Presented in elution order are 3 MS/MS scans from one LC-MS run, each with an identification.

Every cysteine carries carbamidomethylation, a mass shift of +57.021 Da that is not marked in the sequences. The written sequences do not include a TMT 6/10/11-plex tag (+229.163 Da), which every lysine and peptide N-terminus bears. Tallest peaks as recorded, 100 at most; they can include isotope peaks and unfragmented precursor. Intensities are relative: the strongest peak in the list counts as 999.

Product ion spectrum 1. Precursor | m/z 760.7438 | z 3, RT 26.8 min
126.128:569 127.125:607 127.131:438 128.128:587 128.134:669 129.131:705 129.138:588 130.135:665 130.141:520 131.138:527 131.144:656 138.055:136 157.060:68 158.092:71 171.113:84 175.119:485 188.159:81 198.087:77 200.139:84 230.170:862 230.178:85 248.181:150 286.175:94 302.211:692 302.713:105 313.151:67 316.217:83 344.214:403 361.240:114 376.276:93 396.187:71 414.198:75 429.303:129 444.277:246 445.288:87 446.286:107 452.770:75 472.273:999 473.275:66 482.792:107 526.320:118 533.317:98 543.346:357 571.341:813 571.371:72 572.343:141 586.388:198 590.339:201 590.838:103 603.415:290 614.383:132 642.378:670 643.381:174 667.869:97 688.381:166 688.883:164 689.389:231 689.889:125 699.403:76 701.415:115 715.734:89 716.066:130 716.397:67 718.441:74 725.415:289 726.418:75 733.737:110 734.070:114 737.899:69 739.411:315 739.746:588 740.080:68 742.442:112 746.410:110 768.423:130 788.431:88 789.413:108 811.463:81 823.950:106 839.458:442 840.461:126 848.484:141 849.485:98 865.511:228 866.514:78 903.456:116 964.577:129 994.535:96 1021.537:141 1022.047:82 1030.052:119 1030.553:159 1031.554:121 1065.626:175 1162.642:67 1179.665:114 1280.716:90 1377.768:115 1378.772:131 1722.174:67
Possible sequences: {"NQVAM[+15.9949]NPTNTVFDAKR": "almost certain"}
Peaks accounted for: b2 (472.273); cleaved tag (230.170); b3 (571.341); tag reporter (129.131); y3++ (302.211); b4 (642.378); tag reporter (128.134); tag reporter (130.135); tag reporter (131.144); tag reporter (127.125); tag reporter (129.138); parent-CH4SO+++ 13C (739.746); tag reporter (128.128); tag reporter (126.128); tag reporter (131.138); tag reporter (130.141); y1 (175.119); b6-CH4SO (839.458); tag reporter (127.131); b1 (344.214); a3 (543.346); parent-CH4SO+++ (739.411); y3 (603.415); b5-CH4SO (725.415); a2 (444.277); y10++ (689.389); y5 (865.511); y8++ (590.339); y3-NH3 (586.388); y7 (1065.626); b4 13C (643.381); b3 13C (572.343); y5-NH3 (848.484); a4 (614.383); y10 13C (1378.772); y6 (964.577); internal AK (429.303); b6-CH4SO 13C (840.461); y10++ 13C (689.889); b6 (903.456); y10 (1377.768); y4-NH3 (701.415); y8 (1179.665); y11++ (746.410); b5 (789.413); y6++ (482.792); y3++ 13C (302.713); y8++ 13C (590.838); y5-NH3 13C (849.485); y7++ (533.317); y9 (1280.716); internal VA (171.113); a1 (316.217); y5 13C (866.514); b5-CH4SO 13C (726.418); internal PTNT (414.198); y4 (718.441); y1-NH3 (158.092); y11-NH3++ (737.899); parent-CH4SO+++ 13C2 (740.080); internal NPT (313.151); y8-NH3 (1162.642); b2 13C (473.275)

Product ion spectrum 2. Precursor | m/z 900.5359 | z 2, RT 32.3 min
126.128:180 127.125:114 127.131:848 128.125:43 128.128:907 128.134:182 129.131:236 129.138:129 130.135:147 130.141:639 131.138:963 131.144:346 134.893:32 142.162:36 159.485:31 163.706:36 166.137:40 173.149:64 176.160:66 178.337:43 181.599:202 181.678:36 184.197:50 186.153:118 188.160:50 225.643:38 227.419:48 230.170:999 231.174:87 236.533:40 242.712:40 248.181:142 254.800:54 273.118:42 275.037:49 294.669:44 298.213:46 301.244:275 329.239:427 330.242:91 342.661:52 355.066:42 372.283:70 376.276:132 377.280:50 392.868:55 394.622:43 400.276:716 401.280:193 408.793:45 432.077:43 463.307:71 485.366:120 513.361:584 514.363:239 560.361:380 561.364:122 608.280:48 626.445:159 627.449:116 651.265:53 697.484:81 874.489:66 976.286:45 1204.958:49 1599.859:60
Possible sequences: {"VALIAQTGEQPSK": "almost certain"}
Peaks accounted for: cleaved tag (230.170); tag reporter (131.138); tag reporter (128.128); tag reporter (127.131); b2 (400.276); tag reporter (130.141); b3 (513.361); b1 (329.239); y3 (560.361); tag reporter (131.144); a1 (301.244); b3 13C (514.363); tag reporter (129.131); b2 13C (401.280); tag reporter (128.134); tag reporter (126.128); b4 (626.445); tag reporter (130.135); y1 (376.276); tag reporter (129.138); y3 13C (561.364); a3 (485.366); b4 13C (627.449); tag reporter (127.125); b1 13C (330.242); cleaved tag 13C (231.174); b5 (697.484); y2 (463.307); a2 (372.283); y6 (874.489); y1 13C (377.280); internal ALI (298.213); tag reporter (128.125)

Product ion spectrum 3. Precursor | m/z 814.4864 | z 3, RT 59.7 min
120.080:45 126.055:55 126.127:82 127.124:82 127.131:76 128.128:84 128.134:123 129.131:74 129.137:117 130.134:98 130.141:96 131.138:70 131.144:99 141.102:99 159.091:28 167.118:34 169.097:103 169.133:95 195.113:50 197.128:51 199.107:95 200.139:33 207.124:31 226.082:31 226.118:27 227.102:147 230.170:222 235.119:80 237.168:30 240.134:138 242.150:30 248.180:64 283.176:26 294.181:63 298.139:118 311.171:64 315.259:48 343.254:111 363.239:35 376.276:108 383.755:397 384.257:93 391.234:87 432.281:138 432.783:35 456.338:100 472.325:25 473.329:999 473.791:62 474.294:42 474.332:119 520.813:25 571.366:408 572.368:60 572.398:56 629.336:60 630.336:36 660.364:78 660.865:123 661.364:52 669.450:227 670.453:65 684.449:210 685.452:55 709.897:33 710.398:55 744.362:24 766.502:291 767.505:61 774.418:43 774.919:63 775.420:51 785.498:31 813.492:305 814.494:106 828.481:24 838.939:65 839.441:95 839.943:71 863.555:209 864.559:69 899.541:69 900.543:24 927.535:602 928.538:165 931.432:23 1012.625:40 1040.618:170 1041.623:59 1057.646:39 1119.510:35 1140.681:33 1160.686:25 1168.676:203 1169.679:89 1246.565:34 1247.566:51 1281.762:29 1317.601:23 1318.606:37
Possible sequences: {"LLDLENIQIPEAPPPVPK": "almost certain"}
Peaks accounted for: y2 (473.329); b6 (927.535); b3 (571.366); y5++ (383.755); y5 (766.502); y4 (669.450); cleaved tag (230.170); b4 (684.449); y6 (863.555); b8 (1168.676); b7 (1040.618); b6 13C (928.538); internal PE (227.102); y6++ (432.281); tag reporter (128.134); y2 13C (474.332); internal PEA (298.139); tag reporter (129.137); b1 (343.254); y1 (376.276); internal AP (169.097); b2 (456.338); internal AP-CO (141.102); tag reporter (131.144); tag reporter (130.134); tag reporter (130.141); internal PV-CO (169.133); internal PE-CO (199.107); y5++ 13C (384.257); b8 13C (1169.679); internal PPPV (391.234); tag reporter (128.128); tag reporter (127.124); tag reporter (126.127); tag reporter (127.131); tag reporter (129.131); tag reporter (131.138); a6 (899.541); y6 13C (864.559); y4 13C (670.453); internal PPV (294.181); y5 13C (767.505); b3 13C (572.368); b7 13C (1041.623); y3 (572.398); b4 13C (685.452); internal PV (197.128); internal PP (195.113); a1 (315.259); a7 (1012.625); y6++ 13C (432.783); internal PP-CO (167.118); a8 (1140.681); y2++ (237.168); internal IQ (242.150); b9 (1281.762); y9 (1160.686); a6 13C (900.543)

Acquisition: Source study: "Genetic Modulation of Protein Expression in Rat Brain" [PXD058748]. The material is from Rattus norvegicus. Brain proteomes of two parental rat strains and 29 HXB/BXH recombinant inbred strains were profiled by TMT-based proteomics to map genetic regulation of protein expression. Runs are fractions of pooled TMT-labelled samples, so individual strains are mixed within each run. The peptides result from digestion with trypsin. MS instrument: Orbitrap Fusion | fragmentation: HCD.